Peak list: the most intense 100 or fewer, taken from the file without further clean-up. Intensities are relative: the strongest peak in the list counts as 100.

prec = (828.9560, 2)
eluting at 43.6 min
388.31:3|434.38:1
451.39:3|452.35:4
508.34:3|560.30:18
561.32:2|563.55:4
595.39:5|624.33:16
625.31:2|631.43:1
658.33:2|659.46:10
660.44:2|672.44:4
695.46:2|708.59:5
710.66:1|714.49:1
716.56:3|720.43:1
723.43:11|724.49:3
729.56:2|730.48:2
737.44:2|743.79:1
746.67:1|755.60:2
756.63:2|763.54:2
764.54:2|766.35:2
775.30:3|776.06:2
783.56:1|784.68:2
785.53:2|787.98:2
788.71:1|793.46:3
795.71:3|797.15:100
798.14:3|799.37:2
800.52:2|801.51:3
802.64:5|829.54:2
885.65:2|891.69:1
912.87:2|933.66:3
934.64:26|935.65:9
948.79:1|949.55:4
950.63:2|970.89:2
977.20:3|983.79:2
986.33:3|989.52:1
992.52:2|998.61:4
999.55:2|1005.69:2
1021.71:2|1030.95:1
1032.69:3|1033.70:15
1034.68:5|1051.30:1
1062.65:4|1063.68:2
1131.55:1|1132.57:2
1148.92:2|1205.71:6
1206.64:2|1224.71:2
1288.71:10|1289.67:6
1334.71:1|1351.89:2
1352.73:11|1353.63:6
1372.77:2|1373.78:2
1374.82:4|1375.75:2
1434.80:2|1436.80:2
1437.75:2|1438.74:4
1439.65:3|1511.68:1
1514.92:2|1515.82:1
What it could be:
#1 (+304.21)-M(+15.99)GDVPEISGK(+304.21): 0.99
Mods: an iTRAQ 8-plex tag on the N-terminus, oxidation on M1 and an iTRAQ 8-plex tag on K10
Formula: C57[13C]14H121N17[15N]2O23S
Calculated mass: 1655.9014 Da
Precursor mass error: -2.4 ppm
Bonds covered: 7 of 9
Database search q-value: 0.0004
From protein: Upstream-binding protein 1 (Ubp1, A0A8I6GFC7)
Order taken from the database: G2-D3, P5-E6
Peak labels: 451.39: y1 | 452.35: b1 | 508.34: y2 | 595.39: y3 | 624.33: b3 | 625.31: b3 13C | 695.46: a4 | 708.59: y4 | 723.43: b4 | 724.49: b4 13C | 934.64: y6 | 935.65: y6 13C | 949.55: b6 | 950.63: b6 13C | 1033.70: y7 | 1062.65: b7 | 1063.68: b7 13C | 1205.71: y9 | 1206.64: b9

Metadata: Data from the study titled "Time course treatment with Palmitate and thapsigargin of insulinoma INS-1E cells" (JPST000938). organism=Rattus rattus. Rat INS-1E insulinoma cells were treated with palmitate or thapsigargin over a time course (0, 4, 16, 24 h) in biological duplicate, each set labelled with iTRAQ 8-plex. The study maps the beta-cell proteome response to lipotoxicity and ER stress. Experimental condition: material: INS-1E insulinoma cells; strain: INS-1E. Protease used: trypsin. Spectra from LTQ Orbitrap Velos, fragmentation method CID. Fragment m/z values are accurate only to about 0.5.